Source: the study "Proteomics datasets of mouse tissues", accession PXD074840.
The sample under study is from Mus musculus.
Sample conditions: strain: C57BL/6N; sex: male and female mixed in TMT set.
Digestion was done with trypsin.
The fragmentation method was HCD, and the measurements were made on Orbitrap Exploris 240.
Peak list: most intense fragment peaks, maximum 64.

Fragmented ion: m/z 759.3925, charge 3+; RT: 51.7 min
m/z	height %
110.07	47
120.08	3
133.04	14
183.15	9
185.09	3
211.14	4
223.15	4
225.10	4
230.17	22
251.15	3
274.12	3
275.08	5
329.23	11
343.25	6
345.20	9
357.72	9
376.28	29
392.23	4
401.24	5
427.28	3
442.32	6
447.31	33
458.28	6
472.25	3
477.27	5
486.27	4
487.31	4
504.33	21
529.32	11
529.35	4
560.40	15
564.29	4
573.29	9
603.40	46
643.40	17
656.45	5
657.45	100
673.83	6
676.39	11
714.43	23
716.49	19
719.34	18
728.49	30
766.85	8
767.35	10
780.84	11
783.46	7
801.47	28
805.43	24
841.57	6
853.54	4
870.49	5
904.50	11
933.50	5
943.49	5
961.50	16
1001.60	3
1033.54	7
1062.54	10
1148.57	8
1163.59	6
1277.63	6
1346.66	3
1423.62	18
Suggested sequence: (tmt)-DIAFEVEDC(cam)DHIVQK(tmt) 0.99
Mods: a TMT 6/10/11-plex tag on the N-terminus, carbamidomethylation on C9 and a TMT 6/10/11-plex tag on K15; Elemental formula: C94[13C]8H160N22[15N]2O32S; Precursor error: -0.2 ppm; Share of listed intensity explained: 41%; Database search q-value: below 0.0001; Organism: Mus musculus; Neutral mass: 2275.156 Da
Peak identities:
* 110.07 = imm. H
* 120.08 = imm. F
* 133.04 = imm. C(cam)
* 230.17 = intact tag
* 345.20 = b1
* 376.28 = y1
* 427.28 = y5^2+
* 458.28 = b2
* 487.31 = y2-17
* 504.33 = y2
* 529.32 = b3
* 603.40 = y3
* 676.39 = b4
* 716.49 = y4
* 780.84 = b11^2+
* 805.43 = b5
* 853.54 = y5
* 904.50 = b6
* 1033.54 = b7
* 1148.57 = b8
* 1423.62 = b10